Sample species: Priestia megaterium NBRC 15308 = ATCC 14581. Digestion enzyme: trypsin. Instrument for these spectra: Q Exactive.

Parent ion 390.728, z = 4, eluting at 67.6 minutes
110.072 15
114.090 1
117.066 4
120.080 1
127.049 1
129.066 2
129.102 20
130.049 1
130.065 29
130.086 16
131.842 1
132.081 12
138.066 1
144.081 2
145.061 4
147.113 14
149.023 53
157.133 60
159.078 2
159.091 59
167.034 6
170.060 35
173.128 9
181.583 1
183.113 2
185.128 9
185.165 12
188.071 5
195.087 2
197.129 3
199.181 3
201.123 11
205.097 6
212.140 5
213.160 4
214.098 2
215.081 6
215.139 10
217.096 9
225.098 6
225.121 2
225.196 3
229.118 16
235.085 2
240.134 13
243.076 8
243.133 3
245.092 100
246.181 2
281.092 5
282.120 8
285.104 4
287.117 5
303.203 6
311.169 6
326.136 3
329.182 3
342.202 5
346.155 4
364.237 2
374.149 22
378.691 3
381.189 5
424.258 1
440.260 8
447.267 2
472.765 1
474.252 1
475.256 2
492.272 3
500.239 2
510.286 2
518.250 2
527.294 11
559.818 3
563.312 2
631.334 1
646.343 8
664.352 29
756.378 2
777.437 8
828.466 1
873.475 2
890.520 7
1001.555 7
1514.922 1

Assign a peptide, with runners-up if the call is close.
AIGSLVELLHSHGVK, confident, 99%

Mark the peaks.
a2+ at 157.133, y6+ at 664.352, y1-H2O+ at 129.102, y1-NH3+ at 130.086, immonium H at 110.072, y1+ at 147.113, y5+ at 527.294, b2+ at 185.128, y4+ at 440.260, int. SHG at 282.120, y6-H2O+ at 646.343, y7+ at 777.437, y8+ at 890.520, y9-H2O+ at 1001.555, b4-H2O+ at 311.169, y3+ at 303.203, int. LVE at 342.202, int. SHGV at 381.189, b4+ at 329.182, y10++ at 559.818, y9++ at 510.286, y2+ at 246.181, int. LLH at 364.237, b5-H2O+ at 424.258

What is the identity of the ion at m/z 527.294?
The peak at m/z 527.294 comes from y5+, that is, the last 5 residues (SHGVK), charge 1+.